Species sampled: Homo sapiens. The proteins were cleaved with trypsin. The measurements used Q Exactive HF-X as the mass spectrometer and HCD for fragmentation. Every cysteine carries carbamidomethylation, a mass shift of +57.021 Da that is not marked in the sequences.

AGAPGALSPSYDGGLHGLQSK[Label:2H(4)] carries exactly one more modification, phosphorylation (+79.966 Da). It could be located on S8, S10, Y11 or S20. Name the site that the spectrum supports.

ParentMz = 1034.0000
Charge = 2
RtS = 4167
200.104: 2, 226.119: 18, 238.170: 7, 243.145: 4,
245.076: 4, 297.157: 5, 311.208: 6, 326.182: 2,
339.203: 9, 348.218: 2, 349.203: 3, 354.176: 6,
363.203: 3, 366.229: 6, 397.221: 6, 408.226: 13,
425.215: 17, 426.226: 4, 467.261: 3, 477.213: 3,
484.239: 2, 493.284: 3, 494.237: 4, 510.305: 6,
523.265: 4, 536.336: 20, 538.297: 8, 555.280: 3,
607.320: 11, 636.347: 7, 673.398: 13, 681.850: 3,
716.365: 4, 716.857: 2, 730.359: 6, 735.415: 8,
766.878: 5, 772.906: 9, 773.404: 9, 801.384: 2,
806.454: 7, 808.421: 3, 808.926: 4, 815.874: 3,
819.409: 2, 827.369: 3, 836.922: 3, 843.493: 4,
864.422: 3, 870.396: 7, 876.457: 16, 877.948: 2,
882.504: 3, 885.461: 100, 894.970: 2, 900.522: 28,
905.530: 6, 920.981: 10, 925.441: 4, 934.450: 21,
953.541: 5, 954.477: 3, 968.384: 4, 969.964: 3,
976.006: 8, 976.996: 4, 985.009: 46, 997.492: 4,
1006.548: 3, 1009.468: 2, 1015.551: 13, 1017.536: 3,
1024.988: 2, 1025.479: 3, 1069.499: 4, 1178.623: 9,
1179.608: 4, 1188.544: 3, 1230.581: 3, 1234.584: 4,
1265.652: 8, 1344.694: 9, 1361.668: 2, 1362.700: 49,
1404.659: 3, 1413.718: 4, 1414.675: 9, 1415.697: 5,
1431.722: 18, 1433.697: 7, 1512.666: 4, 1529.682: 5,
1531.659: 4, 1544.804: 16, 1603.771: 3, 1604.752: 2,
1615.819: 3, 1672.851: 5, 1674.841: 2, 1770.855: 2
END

S8, not S10, is consistent with y13++ at 681.850, y12 at 1265.652 and y13 at 1362.700. What is seen for y11 at 1178.623, y12 at 1265.652 and y13 at 1362.700 fits S8 and does not fit Y11. The signal assigned to y5 at 536.336, y9 at 900.522 and y13 at 1362.700 is compatible with S8 and not with S20. Modification site S8, peptide AGAPGALS[Phospho]PSYDGGLHGLQSK[Label:2H(4)].

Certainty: almost certain, 99%
Annotated peaks: y2 +SK[Label:2H(4)] 238.170, y3 +Q 366.229, y5 +GL 536.336, y6 +H 673.398, y8 +GL 843.493, y9 +G 900.522, y10 +D 1015.551, y11 +Y 1178.623, y12 +S 1265.652, y13 +P 1362.700, y13++ 681.850, y14 +S[Phospho] 1529.682, y17 +GAL 1770.855, y18++ +P 934.450, y19++ +A 969.964, b3 +AGA 200.104, b4 +P 297.157, b5 +G 354.176, b6 +A 425.215, b7 +L 538.297, b16 1531.659, y3-H2O 348.218, y3-NH3 349.203, y9-H2O 882.504, y13-H2O 1344.694, y14-H3PO4 1431.722, y14-NH3 1512.666, y14-H3PO4++ 716.365, y15-H3PO4 1544.804, y15-H3PO4++ 772.906, y16-H3PO4++ 808.421, y17-H3PO4 1672.851, y18-H3PO4++ 885.461, y18-H2O++ 925.441, y19-H3PO4++ 920.981, b8-H3PO4 607.320, b11-H3PO4 954.477, b12-H3PO4 1069.499, b16-H3PO4 1433.697, b18-H3PO4 1603.771, a5 326.182, a6 397.221, a7 510.305, prec-H3PO4++ 985.009, prec-H2O++ 1024.988, prec-NH3++ 1025.479, GAP internal 226.119, PGAL internal 339.203, y15-H3PO4++ iso1 773.404, y16-H3PO4++ iso1 808.926